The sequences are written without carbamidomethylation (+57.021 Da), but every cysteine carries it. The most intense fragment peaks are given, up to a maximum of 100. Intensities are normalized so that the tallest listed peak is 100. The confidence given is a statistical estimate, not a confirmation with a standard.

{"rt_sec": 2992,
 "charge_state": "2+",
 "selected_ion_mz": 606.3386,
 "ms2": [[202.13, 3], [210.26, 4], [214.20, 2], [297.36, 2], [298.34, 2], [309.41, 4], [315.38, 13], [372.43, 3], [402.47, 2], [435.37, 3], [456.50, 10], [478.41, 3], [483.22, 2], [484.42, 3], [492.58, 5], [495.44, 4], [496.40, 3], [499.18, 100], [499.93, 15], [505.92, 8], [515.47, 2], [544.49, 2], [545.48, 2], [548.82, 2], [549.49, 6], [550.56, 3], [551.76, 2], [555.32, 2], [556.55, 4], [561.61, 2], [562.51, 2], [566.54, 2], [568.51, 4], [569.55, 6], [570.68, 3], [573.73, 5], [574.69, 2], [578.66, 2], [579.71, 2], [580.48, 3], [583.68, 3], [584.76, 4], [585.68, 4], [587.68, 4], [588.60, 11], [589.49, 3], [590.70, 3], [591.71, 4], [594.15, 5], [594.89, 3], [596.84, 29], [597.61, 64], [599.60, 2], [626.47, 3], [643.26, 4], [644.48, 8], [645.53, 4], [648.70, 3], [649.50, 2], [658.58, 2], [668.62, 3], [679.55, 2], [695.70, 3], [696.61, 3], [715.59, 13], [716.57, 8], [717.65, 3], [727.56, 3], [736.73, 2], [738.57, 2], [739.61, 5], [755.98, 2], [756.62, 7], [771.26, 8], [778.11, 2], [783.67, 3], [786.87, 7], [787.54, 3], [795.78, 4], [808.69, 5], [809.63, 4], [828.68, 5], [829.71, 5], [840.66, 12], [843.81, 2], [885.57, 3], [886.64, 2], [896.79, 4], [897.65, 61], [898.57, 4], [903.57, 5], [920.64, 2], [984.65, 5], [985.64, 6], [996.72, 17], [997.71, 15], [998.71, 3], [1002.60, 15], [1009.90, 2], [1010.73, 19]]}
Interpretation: NSLGGDVLFVGK[+6.0201]
Match probability: 99%
Precursor mass error: -2.2 ppm
Source protein: 5'-3' exoribonuclease 2 (XRN2, Q9H0D6)
Protein positions: 677-688
Taxon: Homo sapiens
Observed mass: 1210.663 Da
Annotation: 210.26 [y2], 309.41 [y3], 456.50 [y4], 569.55 [y5], 668.62 [y6], 783.67 [y7], 840.66 [y8], 897.65 [y9], 1010.73 [y10], 315.38 [b3], 372.43 [b4], 544.49 [b6], 756.62 [b8], 903.57 [b9], 1002.60 [b10], 297.36 [b3-H2O], 626.47 [b7-NH3], 738.57 [b8-H2O], 885.57 [b9-H2O], 984.65 [b10-H2O], 985.64 [b10-NH3], 597.61 [p-H2O++], 570.68 [y5 13C], 898.57 [y9 13C]

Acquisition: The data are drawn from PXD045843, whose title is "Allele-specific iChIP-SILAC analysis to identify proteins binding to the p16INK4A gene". The material is from Homo sapiens. enzyme=trypsin. Data were collected with CID fragmentation on LTQ Orbitrap Velos. MS2 resolution: low (0.5 m/z tolerance).